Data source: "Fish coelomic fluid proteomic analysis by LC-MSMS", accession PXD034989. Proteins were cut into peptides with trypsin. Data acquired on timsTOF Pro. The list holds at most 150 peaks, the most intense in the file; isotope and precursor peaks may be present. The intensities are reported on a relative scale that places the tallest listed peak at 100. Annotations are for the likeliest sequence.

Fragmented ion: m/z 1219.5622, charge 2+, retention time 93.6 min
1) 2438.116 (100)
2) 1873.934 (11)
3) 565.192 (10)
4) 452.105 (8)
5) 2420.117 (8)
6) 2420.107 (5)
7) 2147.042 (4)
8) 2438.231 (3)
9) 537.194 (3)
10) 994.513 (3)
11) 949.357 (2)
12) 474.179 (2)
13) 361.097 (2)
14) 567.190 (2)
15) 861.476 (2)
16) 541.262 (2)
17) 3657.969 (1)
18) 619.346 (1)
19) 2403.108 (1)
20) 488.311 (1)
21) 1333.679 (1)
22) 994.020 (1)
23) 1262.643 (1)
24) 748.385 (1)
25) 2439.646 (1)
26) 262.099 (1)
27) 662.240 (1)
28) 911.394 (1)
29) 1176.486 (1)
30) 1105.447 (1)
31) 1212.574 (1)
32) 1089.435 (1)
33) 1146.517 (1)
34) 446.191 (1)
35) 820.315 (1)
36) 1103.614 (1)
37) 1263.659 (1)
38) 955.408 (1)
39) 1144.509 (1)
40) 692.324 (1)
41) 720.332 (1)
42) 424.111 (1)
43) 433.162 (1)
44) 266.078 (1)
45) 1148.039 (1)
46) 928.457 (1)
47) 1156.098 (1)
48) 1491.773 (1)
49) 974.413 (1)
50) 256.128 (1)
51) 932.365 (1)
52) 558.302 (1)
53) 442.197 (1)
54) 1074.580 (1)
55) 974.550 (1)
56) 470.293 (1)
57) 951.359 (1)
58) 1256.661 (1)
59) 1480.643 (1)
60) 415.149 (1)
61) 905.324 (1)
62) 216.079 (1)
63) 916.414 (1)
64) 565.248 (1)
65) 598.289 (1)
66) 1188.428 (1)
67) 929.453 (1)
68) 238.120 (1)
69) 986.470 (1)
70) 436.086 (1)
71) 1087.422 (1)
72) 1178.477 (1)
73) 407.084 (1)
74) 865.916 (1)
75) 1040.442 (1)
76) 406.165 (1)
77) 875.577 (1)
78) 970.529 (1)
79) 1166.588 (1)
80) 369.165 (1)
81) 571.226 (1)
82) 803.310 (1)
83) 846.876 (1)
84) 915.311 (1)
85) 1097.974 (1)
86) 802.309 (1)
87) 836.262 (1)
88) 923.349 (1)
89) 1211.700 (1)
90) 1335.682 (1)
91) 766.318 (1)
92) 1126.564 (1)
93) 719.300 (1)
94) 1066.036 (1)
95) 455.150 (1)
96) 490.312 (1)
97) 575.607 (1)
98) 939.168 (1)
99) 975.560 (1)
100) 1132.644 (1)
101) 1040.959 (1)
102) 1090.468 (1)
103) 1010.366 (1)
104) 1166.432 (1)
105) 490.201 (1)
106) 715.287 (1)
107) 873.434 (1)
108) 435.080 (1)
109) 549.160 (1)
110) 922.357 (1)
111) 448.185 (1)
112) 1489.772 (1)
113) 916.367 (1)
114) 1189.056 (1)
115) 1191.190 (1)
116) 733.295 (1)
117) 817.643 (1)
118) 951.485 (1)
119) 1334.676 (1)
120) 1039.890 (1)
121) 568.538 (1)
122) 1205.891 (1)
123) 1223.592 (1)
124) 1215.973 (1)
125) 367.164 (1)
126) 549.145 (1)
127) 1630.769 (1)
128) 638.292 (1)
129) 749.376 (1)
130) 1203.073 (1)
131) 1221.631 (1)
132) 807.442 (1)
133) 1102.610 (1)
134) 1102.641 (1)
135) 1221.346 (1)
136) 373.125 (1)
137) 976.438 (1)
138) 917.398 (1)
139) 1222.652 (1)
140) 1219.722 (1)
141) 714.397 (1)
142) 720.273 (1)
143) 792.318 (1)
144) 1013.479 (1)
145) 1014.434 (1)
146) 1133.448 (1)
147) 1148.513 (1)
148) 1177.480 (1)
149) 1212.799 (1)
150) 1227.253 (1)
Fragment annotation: 488.311 y4, 619.346 y5, 748.385 y6, 861.476 y7, 974.550 y8, 1102.610 y9, 1262.643 y10, 1333.679 y11, 1489.772 y13, 1873.934 y17, 994.020 y18++, 2147.042 y19, 452.105 b3, 565.192 b4, 662.240 b5, 820.315 b7, 949.357 b8, 1105.447 b10, 1176.486 b11, 470.293 y4-H2O, 928.457 y17-H2O++, 802.309 b7-H2O, 1087.422 b10-H2O, 424.111 a3, 537.194 a4, 792.318 a7, 2438.116 precursor, 238.120 int PGT-H2O, 256.128 int PGT, 541.262 int PGTEGV, 803.310 b7-H2O M+1, 975.560 y8 M+1, 1177.480 b11 M+1, 1334.676 y11 M+1, 1335.682 y11 M+2
Call: C[Carbamidomethyl]MC[Carbamidomethyl]LPGTEGVAC[Carbamidomethyl]QIIEMELVK
Confidence: 90%
Other contenders: none in contention
PTMs: carbamidomethylation on C1, carbamidomethylation on C3 and carbamidomethylation on C12
Elemental formula: C101H172N26O33S5
Mass error: -3.5 ppm
Matched intensity: 72%
Cleavages seen: 14 of 20
Order not fixed by the main ion series: C1-M2, G6-T7, G9-V10, E18-K21